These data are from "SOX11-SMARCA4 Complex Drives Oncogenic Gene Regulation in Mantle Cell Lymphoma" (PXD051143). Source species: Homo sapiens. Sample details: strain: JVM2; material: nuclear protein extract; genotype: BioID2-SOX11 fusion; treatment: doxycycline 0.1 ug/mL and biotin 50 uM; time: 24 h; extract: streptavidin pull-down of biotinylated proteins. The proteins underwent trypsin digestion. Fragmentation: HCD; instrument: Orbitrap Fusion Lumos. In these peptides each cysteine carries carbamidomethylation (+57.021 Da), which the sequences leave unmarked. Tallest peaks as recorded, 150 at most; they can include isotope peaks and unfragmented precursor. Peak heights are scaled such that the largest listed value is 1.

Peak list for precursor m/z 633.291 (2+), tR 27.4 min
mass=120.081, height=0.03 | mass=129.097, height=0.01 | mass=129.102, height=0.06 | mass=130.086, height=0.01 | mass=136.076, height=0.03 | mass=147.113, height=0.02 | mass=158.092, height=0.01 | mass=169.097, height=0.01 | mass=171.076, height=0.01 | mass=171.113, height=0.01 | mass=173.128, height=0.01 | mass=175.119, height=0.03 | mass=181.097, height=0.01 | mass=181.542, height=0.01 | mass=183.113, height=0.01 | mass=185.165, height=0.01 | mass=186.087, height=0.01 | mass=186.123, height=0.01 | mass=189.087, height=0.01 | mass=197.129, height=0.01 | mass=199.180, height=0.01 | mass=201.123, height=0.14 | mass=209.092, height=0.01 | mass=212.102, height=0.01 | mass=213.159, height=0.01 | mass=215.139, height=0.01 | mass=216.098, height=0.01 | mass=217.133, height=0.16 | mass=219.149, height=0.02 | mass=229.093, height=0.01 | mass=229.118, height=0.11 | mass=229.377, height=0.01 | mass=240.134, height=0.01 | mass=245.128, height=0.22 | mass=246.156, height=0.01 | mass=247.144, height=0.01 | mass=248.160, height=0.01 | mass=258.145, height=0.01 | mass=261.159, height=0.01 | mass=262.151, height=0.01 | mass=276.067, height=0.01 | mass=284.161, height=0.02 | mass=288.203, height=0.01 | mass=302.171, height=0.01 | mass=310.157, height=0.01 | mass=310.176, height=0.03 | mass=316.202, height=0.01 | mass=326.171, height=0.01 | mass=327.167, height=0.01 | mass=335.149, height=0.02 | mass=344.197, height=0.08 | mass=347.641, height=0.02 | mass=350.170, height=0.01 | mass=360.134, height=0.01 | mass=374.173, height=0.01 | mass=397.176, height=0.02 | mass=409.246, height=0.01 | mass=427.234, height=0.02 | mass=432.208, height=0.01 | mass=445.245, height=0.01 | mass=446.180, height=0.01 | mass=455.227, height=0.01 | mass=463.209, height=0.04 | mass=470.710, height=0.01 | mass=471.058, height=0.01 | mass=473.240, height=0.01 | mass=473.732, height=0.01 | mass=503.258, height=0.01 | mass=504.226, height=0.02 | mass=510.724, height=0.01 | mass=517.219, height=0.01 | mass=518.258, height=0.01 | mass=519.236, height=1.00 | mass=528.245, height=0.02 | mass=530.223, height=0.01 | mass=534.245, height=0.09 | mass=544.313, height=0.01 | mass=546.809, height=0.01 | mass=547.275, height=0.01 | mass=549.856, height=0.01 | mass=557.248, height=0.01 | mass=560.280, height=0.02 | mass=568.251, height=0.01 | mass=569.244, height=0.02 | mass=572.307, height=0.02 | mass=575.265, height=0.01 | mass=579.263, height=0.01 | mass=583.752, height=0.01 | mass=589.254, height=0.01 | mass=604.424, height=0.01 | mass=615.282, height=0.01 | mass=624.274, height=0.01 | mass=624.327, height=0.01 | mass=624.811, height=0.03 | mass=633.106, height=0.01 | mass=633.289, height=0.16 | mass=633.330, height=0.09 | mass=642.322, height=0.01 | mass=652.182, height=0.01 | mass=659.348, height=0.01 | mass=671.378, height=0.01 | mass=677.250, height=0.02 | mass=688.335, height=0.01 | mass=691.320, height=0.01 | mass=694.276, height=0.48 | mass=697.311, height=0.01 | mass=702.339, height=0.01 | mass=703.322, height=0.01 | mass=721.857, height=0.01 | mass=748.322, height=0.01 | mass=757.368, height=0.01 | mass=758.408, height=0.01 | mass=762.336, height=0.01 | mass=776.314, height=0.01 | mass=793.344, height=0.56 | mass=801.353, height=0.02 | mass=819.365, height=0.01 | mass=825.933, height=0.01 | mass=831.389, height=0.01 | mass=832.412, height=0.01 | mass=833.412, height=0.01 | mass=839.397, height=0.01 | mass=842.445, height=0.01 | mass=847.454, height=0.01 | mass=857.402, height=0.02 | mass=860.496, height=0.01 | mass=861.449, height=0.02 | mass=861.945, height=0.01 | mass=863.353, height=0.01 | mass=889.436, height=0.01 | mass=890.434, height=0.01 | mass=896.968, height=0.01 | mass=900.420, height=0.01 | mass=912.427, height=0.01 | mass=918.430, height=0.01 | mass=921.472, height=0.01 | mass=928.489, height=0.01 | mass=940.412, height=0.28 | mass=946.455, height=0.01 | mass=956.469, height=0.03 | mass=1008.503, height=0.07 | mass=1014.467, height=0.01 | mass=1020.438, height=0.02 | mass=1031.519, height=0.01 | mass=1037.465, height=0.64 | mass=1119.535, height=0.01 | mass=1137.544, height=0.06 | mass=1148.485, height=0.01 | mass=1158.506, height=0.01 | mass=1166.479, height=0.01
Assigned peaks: [(175.12, "y1 +R"), (335.15, "y2 +C"), (463.21, "y3 +Q"), (534.25, "y4 +A"), (694.28, "y5 +C"), (347.64, "y5^2+"), (793.34, "y6 +V"), (397.18, "y6^2+"), (940.41, "y7 +F"), (470.71, "y7^2+"), (1037.47, "y8 +P"), (519.24, "y8^2+"), (583.75, "y9^2+ +E"), (229.12, "b2 +VE"), (326.17, "b3 +P"), (473.24, "b4 +F"), (572.31, "b5 +V"), (158.09, "y1-17"), (446.18, "y3-17"), (517.22, "y4-17"), (677.25, "y5-17"), (776.31, "y6-17"), (1020.44, "y8-17"), (510.72, "y8-17^2+"), (455.23, "b4-18"), (201.12, "a2"), (445.25, "a4"), (544.31, "a5"), (633.29, "precursor^2+"), (217.13, "PF-28 internal"), (219.15, "FV-28 internal"), (245.13, "PF internal"), (247.14, "FV internal"), (344.20, "PFV internal"), (360.13, "CAQ internal"), (374.17, "EPF internal"), (504.23, "PFVC internal"), (575.27, "PFVCA internal"), (703.32, "PFVCAQ internal"), (120.08, "imm. F")]
Assignment: VEPFVCAQCR [firm]
PTMs: only the fixed ones
Theoretical neutral mass: 1264.5693 Da
Explained intensity: 78%
Bond coverage: 9 of 9
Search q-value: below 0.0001
Protein: Transcriptional repressor p66-beta (GATAD2B, Q8WXI9)
Position in protein: 415-424
Taxon: Homo sapiens
Likely co-fragmented peptide: KESYSVYVYK (2+, m/z 633.32): y1 147.11, b2 258.15, y2 310.18, y3 409.25, y5 671.38, y6 758.41, b7 857.40, y7 921.47, b8 956.47, y8 1008.50, b9 1119.54, y9 1137.54